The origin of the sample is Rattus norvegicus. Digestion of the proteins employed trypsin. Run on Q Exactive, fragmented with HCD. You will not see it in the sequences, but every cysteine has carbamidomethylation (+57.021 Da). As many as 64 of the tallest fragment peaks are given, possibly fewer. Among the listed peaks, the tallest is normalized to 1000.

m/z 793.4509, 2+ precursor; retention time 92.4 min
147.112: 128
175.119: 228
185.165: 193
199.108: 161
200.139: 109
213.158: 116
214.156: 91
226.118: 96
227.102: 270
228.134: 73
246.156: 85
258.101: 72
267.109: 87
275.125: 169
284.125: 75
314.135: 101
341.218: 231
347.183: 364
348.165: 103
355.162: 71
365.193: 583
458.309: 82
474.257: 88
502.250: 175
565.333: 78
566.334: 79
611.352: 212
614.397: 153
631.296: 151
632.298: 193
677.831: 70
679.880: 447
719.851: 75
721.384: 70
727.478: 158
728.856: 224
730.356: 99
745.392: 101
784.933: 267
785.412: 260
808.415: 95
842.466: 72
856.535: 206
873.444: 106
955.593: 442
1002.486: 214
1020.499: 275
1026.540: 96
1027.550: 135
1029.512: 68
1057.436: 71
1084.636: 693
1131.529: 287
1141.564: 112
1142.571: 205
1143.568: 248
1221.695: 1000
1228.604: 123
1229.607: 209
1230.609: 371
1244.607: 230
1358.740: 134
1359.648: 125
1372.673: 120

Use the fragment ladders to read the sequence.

With m/z 793.4509 and charge 2+, the precursor has a neutral mass of 1584.887 Da.

y-ion series, C-terminus onward, starting at 19.018 (water plus a proton):
y1 175.119: +156.101 = R
y(n) 458.309: +283.190 = an unassigned stretch
y(n) 614.397: +156.088 = a gap (could be R, or G + V, in either order)
y(n) 727.478: +113.081 = L/I
y(n) 856.535: +129.057 = E
y(n) 955.593: +99.058 = V
y(n) 1084.636: +129.043 = E
y(n) 1221.695: +137.059 = H
y(n) 1358.740: +137.045 = H
From the end of the y ladder to the whole peptide (MH+): 227.15 = a gap (could be A + R, or K + V, in either order)

b-ion series, N-terminus onward, starting at 1.007 (a proton):
b2 228.134: +227.127 = a gap (could be A + R, or L/I + N, or Q + V, in either order)
b3 365.193: +137.059 = H
b4 502.250: +137.057 = H
b5 631.296: +129.046 = E
b6 730.356: +99.060 = V
b(n) 1029.512: +299.156 = a gap (could be L/I + W, in either order)

The complement of y 614.397 lies 57.01 from b 1029.512: G
The complement of y 458.309 lies 99.08 from b 1029.512: V

From these steps alone: <227.127>HHEVELGV<283.190>R. L is written for L/I.

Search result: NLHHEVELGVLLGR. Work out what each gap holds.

227.127 = NL (calculated 227.127)
283.190 = LLG (calculated 283.190)
The peptide's calculated mass is 1584.874 Da.

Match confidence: 90%
Fragment ions: 175.119 y1, 200.139 a2, 228.134 b2, 267.109 HE internal, 275.125 HH internal, 347.183 b3-H2O, 348.165 b3-NH3, 365.193 b3, 458.309 y4, 474.257 a4, 502.250 b4, 611.352 y11(2+), 614.397 y6, 631.296 b5, 679.880 y12(2+), 727.478 y7, 730.356 b6, 784.933 prec-NH3(2+), 856.535 y8, 955.593 y9, 1029.512 b9, 1084.636 y10, 1221.695 y11, 1358.740 y12
Probable second peptide in the scan: IVQLEEQIEQEAR/2 at m/z 792.92, with 213.158 b2, 246.156 y2, 341.218 b3, 632.298 y5, 873.444 y7, 1002.486 y8, 1131.529 y9, 1244.607 y10, 1372.673 y11